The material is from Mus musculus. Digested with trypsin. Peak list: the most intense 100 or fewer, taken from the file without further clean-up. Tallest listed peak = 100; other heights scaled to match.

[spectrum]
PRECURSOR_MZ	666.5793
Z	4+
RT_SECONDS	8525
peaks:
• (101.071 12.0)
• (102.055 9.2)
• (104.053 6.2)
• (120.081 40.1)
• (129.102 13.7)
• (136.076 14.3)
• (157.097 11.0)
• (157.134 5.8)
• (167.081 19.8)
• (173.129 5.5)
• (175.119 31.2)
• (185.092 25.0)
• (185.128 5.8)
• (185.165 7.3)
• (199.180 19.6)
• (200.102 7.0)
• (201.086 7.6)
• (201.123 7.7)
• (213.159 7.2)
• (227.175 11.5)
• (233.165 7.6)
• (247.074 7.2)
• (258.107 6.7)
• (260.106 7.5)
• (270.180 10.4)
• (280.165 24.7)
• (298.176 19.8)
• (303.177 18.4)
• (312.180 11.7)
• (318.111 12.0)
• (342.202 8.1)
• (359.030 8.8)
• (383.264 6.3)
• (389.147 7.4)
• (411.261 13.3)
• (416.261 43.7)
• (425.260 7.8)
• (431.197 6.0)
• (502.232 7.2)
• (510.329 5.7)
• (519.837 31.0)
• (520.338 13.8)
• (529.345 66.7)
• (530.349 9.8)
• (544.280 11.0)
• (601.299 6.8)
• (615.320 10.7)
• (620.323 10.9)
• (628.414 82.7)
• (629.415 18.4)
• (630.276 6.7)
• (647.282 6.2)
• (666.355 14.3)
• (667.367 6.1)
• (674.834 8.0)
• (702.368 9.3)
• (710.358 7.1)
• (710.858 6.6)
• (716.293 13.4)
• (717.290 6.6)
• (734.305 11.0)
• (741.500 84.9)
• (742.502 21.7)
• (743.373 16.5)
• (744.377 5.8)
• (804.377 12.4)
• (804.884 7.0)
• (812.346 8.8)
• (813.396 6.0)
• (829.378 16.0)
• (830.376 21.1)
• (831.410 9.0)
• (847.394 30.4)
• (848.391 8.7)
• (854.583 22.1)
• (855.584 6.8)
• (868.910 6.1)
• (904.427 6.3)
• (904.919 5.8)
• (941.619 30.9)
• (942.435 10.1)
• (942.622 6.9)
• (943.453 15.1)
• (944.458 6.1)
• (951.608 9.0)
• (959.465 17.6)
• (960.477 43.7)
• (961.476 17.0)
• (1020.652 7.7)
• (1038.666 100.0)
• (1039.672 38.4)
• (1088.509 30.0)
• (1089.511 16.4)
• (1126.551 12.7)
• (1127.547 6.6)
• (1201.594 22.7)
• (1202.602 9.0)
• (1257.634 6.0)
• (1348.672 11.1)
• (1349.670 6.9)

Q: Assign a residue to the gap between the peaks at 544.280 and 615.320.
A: The step is 71.040; alanine (A) has residue mass 71.037 and matches it.

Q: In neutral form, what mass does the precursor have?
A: 2662.288 Da [(m/z − 1.00728) × 4].

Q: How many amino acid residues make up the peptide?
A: 23 amino acid residues.

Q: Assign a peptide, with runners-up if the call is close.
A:
* LLDMAAQIAEGMAFIEEQNYIHR	near certain, 99%

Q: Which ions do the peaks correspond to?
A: 101.071 = Imm-Q, 102.055 = Imm-E, 104.053 = Imm-M, 120.081 = Imm-F, 136.076 = Imm-Y, 175.119 = y1, 199.180 = a2, 227.175 = b2, 258.107 = internal AEG, 260.106 = internal GMA, 312.180 = y2, 318.111 = internal DMA, 342.202 = b3, 389.147 = internal DMAA, 425.260 = y3, 431.197 = internal LDMA, 544.280 = b5, 601.299 = y9++, 615.320 = b6, 674.834 = y10++, 702.368 = y5, 710.358 = y11++, 710.858 = y11++ iso1, 743.373 = b7, 744.377 = b7 iso1, 804.377 = y13++, 804.884 = y13++ iso1, 813.396 = y6-NH3, 868.910 = y14++, 904.427 = y15++, 942.435 = y7-NH3, 959.465 = y7, 1088.509 = y8, 1089.511 = y8 iso1, 1201.594 = y9, 1202.602 = y9 iso1, 1348.672 = y10, 1349.670 = y10 iso1
Likely also present: FGAQNESLLPSILVLLQR [z=3] - 303.177 = y2, 416.261 = y3, 529.345 = y4, 628.414 = y5, 647.282 = b6, 734.305 = b7, 741.500 = y6, 847.394 = b8, 854.583 = y7, 941.619 = y8, 960.477 = b9, 1038.666 = y9